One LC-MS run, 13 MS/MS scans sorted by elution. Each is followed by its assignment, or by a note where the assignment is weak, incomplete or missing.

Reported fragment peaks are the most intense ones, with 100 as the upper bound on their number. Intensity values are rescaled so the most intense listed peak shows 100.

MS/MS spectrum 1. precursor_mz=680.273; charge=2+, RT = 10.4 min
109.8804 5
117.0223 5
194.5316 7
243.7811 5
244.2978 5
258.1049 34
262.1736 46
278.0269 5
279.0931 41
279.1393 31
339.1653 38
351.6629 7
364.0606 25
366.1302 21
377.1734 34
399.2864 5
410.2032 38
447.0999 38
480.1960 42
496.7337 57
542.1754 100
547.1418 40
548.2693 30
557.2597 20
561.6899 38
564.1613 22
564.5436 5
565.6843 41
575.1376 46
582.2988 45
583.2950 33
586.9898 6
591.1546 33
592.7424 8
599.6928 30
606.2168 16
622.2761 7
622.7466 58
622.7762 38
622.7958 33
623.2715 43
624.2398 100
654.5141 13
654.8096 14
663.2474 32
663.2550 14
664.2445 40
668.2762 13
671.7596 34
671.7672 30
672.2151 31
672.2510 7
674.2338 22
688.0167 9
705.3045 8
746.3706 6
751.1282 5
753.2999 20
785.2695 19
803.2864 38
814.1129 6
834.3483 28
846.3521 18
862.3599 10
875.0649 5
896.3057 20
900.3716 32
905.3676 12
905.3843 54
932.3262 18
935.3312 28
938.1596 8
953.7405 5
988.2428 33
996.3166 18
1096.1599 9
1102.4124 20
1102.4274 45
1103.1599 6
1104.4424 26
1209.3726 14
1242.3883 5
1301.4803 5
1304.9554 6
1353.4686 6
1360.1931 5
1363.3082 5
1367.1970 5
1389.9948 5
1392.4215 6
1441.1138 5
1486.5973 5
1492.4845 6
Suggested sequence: EQVAEETSGDS(ph)K 80%; or EQVAEETS(ph)GDSK 5%
Organism: Homo sapiens
Ions assigned, taking the likeliest candidate: 258.10 (b2), 339.17 (b3-H2O), 410.20 (b4-H2O), 557.26 (b5), 668.28 (b6-H2O), 671.76 (parent-NH3++), 674.23 (y6), 705.30 (y7-H3PO4), 785.27 (y7-H2O), 803.29 (y7), 834.35 (y8-H3PO4), 905.38 (y9-H3PO4), 932.33 (y8), 1102.43 (y10)

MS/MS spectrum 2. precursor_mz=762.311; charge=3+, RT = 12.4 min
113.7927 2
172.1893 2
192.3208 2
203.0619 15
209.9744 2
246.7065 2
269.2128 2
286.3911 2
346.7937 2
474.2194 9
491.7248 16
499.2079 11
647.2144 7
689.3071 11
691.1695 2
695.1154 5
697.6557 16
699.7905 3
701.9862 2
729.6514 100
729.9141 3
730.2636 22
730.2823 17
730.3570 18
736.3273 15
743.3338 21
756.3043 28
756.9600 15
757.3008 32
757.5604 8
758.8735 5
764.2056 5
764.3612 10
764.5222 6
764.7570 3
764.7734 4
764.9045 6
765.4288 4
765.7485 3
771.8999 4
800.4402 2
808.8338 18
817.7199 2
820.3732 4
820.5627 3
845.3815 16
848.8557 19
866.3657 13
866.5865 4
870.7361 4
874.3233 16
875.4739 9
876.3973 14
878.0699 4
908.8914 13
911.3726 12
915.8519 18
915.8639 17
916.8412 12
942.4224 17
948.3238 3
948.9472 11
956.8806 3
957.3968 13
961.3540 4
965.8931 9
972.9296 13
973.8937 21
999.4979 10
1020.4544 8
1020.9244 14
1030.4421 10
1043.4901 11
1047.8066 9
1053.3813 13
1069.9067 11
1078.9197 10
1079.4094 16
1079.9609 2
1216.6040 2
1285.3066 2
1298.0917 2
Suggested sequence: KDETS(ph)SSSEANSRC(cam)QT(ph)PIK 20%; or KDETSS(ph)SSEANSRC(cam)QT(ph)PIK 20%; or KDETSSSSEANS(ph)RC(cam)QT(ph)PIK 15%; or KDETSSSS(ph)EANSRC(cam)QT(ph)PIK 10%
Ions assigned, taking the likeliest candidate: 474.22 (b4), 491.72 (y7++), 729.65 (parent-H3PO4+++), 730.28 (b13++), 730.36 (y13-H3PO4++), 756.30 (parent-H2O+++), 874.32 (b15++), 915.85 (b16-H3PO4++), 956.88 (y16++), 1020.92 (b18-H3PO4++), 1069.91 (b18++), 1078.92 (y18++)

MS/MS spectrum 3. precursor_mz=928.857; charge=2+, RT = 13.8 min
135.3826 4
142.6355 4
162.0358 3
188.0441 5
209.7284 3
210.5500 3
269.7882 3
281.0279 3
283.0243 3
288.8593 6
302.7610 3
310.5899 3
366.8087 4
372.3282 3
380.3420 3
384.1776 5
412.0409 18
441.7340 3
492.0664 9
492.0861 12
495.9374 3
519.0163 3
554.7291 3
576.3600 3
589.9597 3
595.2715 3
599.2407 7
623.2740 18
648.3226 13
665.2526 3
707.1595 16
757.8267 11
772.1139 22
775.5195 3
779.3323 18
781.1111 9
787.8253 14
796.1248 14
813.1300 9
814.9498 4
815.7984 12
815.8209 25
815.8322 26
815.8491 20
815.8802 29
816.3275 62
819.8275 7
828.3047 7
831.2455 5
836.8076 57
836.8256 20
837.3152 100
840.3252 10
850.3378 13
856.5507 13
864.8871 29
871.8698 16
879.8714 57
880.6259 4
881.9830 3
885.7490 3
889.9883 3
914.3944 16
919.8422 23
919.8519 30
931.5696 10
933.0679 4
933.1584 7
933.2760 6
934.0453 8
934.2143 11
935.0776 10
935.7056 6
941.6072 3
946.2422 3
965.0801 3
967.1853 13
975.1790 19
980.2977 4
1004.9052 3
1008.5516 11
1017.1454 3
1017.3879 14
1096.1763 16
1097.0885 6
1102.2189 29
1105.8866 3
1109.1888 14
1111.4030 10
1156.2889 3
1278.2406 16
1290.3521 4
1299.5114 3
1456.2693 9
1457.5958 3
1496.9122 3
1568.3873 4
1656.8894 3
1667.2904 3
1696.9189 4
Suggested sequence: SPHSDVGC(cam)SS(ph)DEDGTVK 35%; or SPHSDVGC(cam)S(ph)SDEDGTVK 35%; or SPHSDVGC(cam)SSDEDGT(ph)VK 15%
Organism: Homo sapiens
Ions assigned, taking the likeliest candidate: 623.27 (b6), 648.32 (y6), 787.83 (y15-H3PO4++), 828.30 (y15-NH3++), 836.81 (y15++), 837.32 (y15++ M+1), 840.33 (b8), 879.87 (parent-H3PO4++), 919.85 (parent-H2O++), 1017.39 (y9), 1111.40 (b11-H3PO4)

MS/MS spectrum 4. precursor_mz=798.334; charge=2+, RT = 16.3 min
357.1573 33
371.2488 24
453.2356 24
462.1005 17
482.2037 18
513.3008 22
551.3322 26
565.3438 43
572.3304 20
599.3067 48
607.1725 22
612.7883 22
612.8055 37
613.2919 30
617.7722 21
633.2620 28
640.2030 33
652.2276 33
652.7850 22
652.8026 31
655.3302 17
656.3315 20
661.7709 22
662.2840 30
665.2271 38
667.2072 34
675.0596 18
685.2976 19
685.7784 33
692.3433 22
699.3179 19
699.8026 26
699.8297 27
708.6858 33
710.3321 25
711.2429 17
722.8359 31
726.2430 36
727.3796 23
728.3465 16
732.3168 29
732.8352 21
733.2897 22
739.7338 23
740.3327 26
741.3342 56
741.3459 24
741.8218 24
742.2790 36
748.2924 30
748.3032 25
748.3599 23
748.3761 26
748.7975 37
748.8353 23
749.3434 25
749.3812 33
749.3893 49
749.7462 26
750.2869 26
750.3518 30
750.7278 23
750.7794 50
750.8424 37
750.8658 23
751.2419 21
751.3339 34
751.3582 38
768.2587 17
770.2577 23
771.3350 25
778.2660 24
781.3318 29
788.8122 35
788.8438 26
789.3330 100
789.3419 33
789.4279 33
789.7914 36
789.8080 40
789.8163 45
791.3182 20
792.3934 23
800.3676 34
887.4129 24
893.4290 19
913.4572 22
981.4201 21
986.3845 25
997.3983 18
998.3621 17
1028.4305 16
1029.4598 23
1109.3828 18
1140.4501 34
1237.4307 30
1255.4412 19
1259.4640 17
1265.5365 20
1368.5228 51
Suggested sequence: QVIEEQTTSHES(ph)Q 75%; or QVIEEQTTS(ph)HESQ 25%
Organism: Homo sapiens
Ions assigned, taking the likeliest candidate: 453.24 (b4-NH3), 482.20 (y4-H3PO4), 599.31 (b5), 667.21 (y5), 710.33 (b6-NH3), 749.34 (parent-H3PO4++), 751.24 (y6-NH3), 768.26 (y6), 771.34 (y7-H3PO4), 789.33 (parent-H2O++), 789.82 (parent-NH3++), 1028.43 (y9-H3PO4), 1109.38 (y9-NH3), 1237.43 (y10-H2O), 1255.44 (y10), 1368.52 (y11)

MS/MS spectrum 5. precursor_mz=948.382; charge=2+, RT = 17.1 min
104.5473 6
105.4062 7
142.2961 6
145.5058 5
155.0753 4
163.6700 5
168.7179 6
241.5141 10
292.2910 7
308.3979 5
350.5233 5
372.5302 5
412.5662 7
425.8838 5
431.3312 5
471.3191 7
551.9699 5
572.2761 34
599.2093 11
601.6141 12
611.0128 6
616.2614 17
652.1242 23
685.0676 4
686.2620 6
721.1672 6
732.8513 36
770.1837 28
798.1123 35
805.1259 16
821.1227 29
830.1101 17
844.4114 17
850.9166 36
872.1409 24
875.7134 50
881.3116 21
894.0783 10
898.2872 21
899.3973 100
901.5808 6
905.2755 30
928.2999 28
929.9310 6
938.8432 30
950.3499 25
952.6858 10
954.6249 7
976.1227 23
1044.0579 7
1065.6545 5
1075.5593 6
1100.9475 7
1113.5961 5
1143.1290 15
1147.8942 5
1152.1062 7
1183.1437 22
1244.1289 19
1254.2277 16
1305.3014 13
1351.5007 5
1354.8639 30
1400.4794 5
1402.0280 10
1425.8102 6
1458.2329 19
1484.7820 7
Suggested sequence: unassigned

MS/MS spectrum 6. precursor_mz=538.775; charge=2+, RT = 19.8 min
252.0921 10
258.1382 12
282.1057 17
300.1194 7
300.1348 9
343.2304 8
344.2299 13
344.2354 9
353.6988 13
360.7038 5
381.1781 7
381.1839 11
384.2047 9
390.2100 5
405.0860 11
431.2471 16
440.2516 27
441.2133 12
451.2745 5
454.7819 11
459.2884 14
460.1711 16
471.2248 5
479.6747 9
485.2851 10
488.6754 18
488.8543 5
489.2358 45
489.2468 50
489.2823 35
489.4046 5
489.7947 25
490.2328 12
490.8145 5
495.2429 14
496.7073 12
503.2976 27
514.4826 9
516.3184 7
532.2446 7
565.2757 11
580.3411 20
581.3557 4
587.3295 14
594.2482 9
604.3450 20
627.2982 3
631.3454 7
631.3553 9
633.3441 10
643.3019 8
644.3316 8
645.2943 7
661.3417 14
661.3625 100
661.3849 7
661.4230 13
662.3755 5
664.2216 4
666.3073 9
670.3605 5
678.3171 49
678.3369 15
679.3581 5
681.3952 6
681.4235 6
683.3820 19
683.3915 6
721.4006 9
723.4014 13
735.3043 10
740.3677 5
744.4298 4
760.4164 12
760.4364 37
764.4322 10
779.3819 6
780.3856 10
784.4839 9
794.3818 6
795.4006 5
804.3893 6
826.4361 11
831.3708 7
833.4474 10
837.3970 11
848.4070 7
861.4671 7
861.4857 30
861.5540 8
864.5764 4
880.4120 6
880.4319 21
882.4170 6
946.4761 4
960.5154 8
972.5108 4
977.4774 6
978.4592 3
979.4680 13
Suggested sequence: VPTTPAS(ph)PVK 99%
Modifications: phosphorylation on S7
Chemical formula: C45H78N11O17P
Organism: Homo sapiens
Order not shown by the fragments: P5-S7, V9-K10
Ions assigned: 343.23 (y3), 381.18 (y7-H2O++), 440.25 (y9-H3PO4++), 489.24 (y9++), 580.34 (y6-H3PO4), 678.32 (y6), 681.40 (y7-H3PO4), 779.38 (y7), 831.37 (b8), 880.41 (y8), 977.48 (y9)

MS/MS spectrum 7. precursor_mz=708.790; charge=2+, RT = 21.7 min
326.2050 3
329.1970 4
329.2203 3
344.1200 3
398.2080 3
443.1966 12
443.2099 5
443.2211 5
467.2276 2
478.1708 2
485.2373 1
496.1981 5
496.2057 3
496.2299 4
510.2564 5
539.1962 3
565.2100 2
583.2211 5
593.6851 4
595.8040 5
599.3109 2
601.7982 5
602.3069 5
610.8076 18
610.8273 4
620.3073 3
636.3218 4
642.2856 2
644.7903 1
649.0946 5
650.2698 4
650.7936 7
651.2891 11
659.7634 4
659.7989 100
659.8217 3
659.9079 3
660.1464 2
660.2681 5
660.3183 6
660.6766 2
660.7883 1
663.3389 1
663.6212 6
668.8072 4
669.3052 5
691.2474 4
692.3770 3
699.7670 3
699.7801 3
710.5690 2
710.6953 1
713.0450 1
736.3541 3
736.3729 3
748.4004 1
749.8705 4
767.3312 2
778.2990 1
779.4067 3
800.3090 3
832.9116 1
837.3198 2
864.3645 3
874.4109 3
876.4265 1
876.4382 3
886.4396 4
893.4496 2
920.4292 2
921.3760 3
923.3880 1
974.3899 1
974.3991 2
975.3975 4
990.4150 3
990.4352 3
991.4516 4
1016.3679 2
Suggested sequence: RGNDPLTS(ph)S(ph)PGR 55%; or RGNDPLT(ph)SS(ph)PGR 30%
Organism: Homo sapiens
Ions assigned, taking the likeliest candidate: 329.20 (y3), 398.21 (y4-H3PO4), 443.20 (b4), 496.20 (y4), 496.23 (y9-H3PO4++), 565.21 (y5-H3PO4), 636.32 (b6-NH3), 659.80 (parent-H3PO4++), 699.78 (parent-H2O++), 736.37 (b7-H2O), 921.38 (b8), 974.39 (y8), 990.42 (b9-H3PO4), 991.45 (y9-H3PO4)

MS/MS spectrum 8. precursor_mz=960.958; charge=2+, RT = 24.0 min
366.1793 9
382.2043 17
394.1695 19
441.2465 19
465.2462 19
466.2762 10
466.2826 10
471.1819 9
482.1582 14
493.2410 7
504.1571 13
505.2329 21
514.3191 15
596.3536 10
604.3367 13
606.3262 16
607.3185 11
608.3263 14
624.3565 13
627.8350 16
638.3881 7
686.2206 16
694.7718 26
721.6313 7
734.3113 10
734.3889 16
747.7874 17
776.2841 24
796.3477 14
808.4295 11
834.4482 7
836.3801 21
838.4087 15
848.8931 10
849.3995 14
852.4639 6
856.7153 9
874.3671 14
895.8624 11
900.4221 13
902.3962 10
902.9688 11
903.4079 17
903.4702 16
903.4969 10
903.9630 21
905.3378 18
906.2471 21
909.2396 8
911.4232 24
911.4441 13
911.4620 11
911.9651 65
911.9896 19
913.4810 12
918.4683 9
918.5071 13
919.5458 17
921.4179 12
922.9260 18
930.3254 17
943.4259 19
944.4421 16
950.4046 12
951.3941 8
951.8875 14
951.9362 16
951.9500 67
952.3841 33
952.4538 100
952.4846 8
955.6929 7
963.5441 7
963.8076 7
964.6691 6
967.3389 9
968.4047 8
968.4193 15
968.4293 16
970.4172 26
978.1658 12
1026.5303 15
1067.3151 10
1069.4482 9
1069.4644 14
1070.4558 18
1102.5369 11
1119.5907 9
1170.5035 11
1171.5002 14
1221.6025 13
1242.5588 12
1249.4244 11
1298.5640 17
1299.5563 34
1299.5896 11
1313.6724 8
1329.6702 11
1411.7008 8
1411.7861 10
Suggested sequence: QPGQVIGATTPSTGS(ph)PTNK 60%; or QPGQVIGATTPSTGSPT(ph)NK 10%; or QPGQVIGATTPS(ph)TGSPTNK 10%; or QPGQVIGATTPST(ph)GSPTNK 5%
Organism: Homo sapiens
Ions assigned, taking the likeliest candidate: 394.17 (b4-NH3), 441.25 (y4-H2O), 493.24 (b5-NH3), 606.33 (b6-NH3), 734.39 (b8-NH3), 834.45 (b9-H2O), 852.46 (b9), 911.97 (parent-H3PO4++), 950.40 (y9-H2O), 951.39 (y9-NH3), 951.95 (parent-H2O++), 952.45 (parent-NH3++), 968.40 (y9), 1069.45 (y10), 1119.59 (b12-H2O), 1170.50 (y11), 1171.50 (y11 M+1), 1221.60 (b13-NH3), 1298.56 (y13), 1313.67 (y14-H3PO4)

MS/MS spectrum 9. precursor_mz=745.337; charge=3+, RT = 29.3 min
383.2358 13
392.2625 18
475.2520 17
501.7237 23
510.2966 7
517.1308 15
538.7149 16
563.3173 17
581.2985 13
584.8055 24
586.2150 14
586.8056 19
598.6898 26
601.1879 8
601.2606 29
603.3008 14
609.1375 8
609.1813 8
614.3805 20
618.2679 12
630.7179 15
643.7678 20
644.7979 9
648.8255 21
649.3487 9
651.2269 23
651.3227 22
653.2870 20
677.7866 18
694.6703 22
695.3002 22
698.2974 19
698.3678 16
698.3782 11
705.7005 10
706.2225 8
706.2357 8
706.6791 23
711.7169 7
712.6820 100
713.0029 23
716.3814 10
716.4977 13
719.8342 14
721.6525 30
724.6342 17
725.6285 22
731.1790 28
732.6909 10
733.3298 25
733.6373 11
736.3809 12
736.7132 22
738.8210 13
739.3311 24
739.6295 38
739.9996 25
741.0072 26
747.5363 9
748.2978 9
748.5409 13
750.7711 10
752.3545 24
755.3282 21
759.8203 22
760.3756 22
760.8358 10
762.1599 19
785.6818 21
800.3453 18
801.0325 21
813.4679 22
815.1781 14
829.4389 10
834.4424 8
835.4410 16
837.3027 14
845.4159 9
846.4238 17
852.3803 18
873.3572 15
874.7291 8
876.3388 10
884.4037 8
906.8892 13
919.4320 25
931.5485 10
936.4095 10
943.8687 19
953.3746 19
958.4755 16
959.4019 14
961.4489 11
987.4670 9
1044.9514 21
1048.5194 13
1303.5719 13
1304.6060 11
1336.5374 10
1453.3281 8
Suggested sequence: VSITSEVESTSNS(ph)PSSSSLQK 60%; or VSITSEVESTS(ph)NSPSSSSLQK 15%; or VSITSEVES(ph)TSNSPSSSSLQK 5%; or VSITSEVEST(ph)SNSPSSSSLQK 5%
Organism: Homo sapiens
Ions assigned, taking the likeliest candidate: 383.24 (b4-H2O), 601.26 (y11++), 649.35 (y6), 695.30 (y13++), 698.37 (b7-H2O), 712.68 (parent-H3PO4+++), 716.38 (b7), 736.38 (y7), 739.33 (parent-H2O+++), 759.82 (y14++), 760.38 (y15-H3PO4++), 800.35 (y15-H2O++), 845.42 (b8), 959.40 (y18-NH3++)

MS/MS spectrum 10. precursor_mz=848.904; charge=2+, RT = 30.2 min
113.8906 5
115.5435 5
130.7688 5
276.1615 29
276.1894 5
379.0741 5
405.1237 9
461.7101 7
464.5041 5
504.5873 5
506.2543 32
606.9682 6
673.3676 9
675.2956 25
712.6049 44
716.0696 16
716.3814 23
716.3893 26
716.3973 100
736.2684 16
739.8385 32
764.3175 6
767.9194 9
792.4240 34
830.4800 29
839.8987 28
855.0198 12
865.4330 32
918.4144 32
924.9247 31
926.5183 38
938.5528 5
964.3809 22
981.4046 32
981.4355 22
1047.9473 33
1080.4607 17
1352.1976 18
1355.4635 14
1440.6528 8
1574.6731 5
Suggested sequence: LSQM(ox)QS(ph)PIPLTETR 85%
Modifications: oxidation on M4 and phosphorylation on S6
Chemical formula: C68H118N19O27PS
Organism: Homo sapiens
Order not shown by the fragments: L1-S6, P7-I8, P9-L10, T11-E12, T13-R14
Ions assigned: 276.16 (y2), 506.25 (y4), 716.40 (y6), 739.84 (y12-H2O++), 839.90 (parent-H2O++), 926.52 (y8), 964.38 (b8-NH3), 981.40 (b8)

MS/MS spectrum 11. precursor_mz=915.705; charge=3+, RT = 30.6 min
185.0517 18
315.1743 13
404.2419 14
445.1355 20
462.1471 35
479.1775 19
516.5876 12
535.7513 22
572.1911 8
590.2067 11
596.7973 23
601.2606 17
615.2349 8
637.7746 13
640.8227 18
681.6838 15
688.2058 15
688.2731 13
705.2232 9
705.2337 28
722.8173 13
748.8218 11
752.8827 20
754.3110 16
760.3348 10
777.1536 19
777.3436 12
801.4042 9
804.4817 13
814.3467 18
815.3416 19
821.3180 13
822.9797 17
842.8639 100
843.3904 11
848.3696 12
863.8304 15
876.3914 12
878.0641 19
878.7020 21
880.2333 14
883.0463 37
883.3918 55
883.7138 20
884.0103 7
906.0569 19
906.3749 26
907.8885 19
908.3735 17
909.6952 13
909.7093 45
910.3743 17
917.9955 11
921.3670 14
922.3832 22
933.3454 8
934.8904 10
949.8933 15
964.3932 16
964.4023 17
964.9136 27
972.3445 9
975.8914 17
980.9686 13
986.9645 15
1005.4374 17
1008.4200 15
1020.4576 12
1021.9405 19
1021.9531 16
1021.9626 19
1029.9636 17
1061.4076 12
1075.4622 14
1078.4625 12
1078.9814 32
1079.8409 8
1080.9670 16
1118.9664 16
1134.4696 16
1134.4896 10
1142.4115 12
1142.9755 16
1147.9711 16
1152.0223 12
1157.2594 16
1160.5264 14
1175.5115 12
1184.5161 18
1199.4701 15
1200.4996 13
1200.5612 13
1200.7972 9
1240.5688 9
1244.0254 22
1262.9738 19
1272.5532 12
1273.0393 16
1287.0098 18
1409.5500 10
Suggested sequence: DSGSDQDLDGAGVRAS(ph)DLEDEESAAR 99%
Modifications: phosphorylation on S16
Chemical formula: C103H166N33O53P
Organism: Homo sapiens
Order not shown by the fragments: D1-D5, G10-A11, V13-A15, D20-R26
Ions assigned: 462.15 (b5), 572.19 (b6-H2O), 590.21 (b6), 637.77 (y12-H3PO4++), 688.21 (b7-NH3), 705.23 (b7), 722.82 (b15++), 777.34 (y7), 814.35 (y14++), 842.86 (y15++), 863.83 (b17++), 883.05 (parent-H3PO4+++), 906.37 (y8), 909.71 (parent-H2O+++), 933.35 (b9), 964.40 (y18++), 972.34 (b10-H2O), 975.89 (b19-H2O++), 1061.41 (b11), 1078.46 (y20++), 1134.49 (y10), 1199.47 (b13-H2O)

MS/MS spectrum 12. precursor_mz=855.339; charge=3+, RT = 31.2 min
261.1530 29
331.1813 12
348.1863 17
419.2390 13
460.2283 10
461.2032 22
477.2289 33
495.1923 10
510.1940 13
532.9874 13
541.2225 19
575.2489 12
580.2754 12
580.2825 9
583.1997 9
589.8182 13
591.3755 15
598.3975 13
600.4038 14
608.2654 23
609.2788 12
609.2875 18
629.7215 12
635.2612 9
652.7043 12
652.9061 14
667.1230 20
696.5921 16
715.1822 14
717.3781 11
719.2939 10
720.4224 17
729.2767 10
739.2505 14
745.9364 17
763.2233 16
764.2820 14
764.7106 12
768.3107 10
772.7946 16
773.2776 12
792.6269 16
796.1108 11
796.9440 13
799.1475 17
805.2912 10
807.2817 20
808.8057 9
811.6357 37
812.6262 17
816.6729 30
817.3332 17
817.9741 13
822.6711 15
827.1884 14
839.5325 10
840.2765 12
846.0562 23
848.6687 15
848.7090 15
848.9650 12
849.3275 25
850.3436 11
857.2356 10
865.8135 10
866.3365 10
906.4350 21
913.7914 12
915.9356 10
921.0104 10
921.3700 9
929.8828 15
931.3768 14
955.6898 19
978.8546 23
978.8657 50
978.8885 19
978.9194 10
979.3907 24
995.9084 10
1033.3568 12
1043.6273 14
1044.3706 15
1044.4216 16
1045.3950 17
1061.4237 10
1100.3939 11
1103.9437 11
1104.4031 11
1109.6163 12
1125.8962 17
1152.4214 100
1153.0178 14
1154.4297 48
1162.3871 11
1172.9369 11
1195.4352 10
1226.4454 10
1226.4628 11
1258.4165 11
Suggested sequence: IFSEMPEGESAQHS(ph)DGESDFER 45%; or IFSEMPEGESAQHSDGES(ph)DFER 40%
Organism: Homo sapiens
Ions assigned, taking the likeliest candidate: 261.15 (b2), 348.19 (b3), 477.23 (b4), 580.28 (a5), 608.27 (b5), 629.72 (y10++), 729.28 (y12++), 764.28 (y13-NH3++), 772.79 (y13++), 822.67 (parent-H3PO4+++), 849.33 (parent-H2O+++), 865.81 (y15++), 929.88 (y17-H3PO4++), 978.87 (y17++), 1044.37 (y18++), 1100.39 (y19-NH3++), 1152.42 (y20++), 1195.44 (b21++), 1258.42 (y10)

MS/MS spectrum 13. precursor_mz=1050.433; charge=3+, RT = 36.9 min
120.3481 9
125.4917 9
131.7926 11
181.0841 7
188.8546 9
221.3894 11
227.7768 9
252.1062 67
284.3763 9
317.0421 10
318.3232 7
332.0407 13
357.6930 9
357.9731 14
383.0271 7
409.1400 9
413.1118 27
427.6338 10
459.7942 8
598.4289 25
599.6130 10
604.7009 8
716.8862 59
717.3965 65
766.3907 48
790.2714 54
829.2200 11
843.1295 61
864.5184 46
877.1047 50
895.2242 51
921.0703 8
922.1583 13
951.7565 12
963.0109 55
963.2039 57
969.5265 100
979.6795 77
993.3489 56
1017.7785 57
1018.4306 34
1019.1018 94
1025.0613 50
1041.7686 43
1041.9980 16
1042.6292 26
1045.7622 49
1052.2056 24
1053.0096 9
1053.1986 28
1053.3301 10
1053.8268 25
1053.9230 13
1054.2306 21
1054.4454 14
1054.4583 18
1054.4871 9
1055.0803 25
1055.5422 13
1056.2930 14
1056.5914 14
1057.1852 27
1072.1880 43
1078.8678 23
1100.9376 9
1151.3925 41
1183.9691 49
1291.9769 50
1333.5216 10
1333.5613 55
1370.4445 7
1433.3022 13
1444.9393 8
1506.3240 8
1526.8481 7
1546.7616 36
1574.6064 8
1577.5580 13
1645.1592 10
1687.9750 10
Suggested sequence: NHETDGGS(ph)AHGDDDDDGPHFEPVVPLPDK 35%; or NHET(ph)DGGSAHGDDDDDGPHFEPVVPLPDK 25%
Ions assigned, taking the likeliest candidate: 252.11 (b2), 864.52 (y8), 1017.78 (parent-H3PO4+++), 1078.87 (b20++), 1546.76 (y14)

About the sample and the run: The sample was sourced from Homo sapiens. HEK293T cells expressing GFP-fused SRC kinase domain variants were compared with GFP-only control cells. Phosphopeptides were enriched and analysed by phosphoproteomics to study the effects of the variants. Sample conditions: strain: HEK293T; material: cell lysate; extract: TiO2 phosphopeptide enrichment. Proteolysis: trypsin.